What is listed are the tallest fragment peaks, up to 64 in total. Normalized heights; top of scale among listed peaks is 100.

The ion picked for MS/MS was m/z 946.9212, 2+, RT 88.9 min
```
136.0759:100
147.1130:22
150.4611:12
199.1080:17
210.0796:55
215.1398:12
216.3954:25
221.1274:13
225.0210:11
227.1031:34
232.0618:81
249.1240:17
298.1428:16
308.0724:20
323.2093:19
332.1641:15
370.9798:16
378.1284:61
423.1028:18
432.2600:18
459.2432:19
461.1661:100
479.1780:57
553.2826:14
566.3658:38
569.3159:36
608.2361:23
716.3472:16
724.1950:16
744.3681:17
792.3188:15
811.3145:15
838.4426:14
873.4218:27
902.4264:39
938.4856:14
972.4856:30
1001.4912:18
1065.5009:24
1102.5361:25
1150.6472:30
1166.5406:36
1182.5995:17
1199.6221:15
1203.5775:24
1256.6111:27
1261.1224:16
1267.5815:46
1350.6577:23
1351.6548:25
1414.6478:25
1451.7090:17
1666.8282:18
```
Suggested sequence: ASGYSFTNYWM(+15.99)HWVK (70%) / none of these (30%)
Fragment matches:
136.08 → imm. Y
147.11 → y1
432.26 → y3
569.32 → y4
716.35 → y5
811.31 → b8-NH3
902.43 → y6
1001.49 → y7-CH4SO
1065.50 → y7

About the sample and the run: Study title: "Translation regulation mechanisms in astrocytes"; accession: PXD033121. Sample: Mus musculus. Protein cleavage by trypsin. Fragmentation: HCD; instrument: Q Exactive HF.